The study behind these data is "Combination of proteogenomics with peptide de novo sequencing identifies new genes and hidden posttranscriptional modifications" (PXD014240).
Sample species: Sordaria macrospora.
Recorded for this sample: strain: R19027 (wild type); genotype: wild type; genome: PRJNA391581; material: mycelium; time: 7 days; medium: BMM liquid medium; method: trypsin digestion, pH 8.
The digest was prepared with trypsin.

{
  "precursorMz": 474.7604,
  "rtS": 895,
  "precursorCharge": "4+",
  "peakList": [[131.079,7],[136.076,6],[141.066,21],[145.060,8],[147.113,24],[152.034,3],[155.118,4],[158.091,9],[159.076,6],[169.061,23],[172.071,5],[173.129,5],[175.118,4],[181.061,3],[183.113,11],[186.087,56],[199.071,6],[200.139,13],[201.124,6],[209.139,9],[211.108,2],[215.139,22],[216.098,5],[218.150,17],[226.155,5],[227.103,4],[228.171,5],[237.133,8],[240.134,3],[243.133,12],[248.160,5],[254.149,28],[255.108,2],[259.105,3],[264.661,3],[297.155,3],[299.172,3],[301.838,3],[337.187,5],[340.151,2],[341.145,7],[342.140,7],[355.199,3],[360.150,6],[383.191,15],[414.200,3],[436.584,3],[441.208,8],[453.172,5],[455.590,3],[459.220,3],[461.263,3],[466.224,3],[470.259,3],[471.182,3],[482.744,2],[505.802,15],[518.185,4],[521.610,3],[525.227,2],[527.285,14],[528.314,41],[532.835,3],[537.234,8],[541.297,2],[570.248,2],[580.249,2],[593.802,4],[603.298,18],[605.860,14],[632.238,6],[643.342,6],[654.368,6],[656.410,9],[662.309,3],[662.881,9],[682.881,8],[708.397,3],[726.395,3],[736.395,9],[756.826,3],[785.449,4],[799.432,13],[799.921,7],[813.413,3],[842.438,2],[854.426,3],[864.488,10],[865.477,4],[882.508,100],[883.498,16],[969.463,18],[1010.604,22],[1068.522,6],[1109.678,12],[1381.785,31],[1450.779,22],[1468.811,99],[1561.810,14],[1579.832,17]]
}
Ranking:
1. ANLESGNTVKPEKPNGIK | confident
Formula: C81H138N24O28; Calculated mass: 1895.0112 Da; Error: +0.7 ppm; Intensity explained: 65%; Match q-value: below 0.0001; Protein: UDP-N-acetylglucosamine diphosphorylase (SMACR_12608, A0A8S9A7S6); Protein positions: 371-388; Observed mass: 1895.012 Da; Termini: one end was not made by the enzyme
Marked peaks:
- internal SG, 145.060
- y1, 147.113
- a2, 158.091
- b2-NH3, 169.061
- internal GN, 172.071
- internal TV-CO, 173.129
- internal TV-H2O, 183.113
- b2, 186.087
- internal TV, 201.124
- internal LE-CO, 215.139
- internal NT, 216.098
- internal KP, 226.155
- internal PE, 227.103
- internal VK, 228.171
- internal LE, 243.133
- internal SGN, 259.105
- y5++, 264.661
- b3, 299.172
- internal KPE-H2O, 337.187
- internal KPE, 355.199
- internal SGNT, 360.150
- y13+++, 461.263
- p-H2O++++, 470.259
- y9++, 505.802
- y5, 528.314
- y11++, 605.860
- y12-NH3++, 654.368
- y6, 656.410
- y12++, 662.881
- y13-NH3++, 682.881
- y14-NH3++, 726.395
- y7, 785.449
- y15++, 799.432
- y8-H2O, 864.488
- y8-NH3, 865.477
- y8, 882.508
- y9, 1010.604
- y10, 1109.678
- y13, 1381.785
- y14-H2O, 1450.779
- y14, 1468.811
- b15-H2O, 1561.810
- b15, 1579.832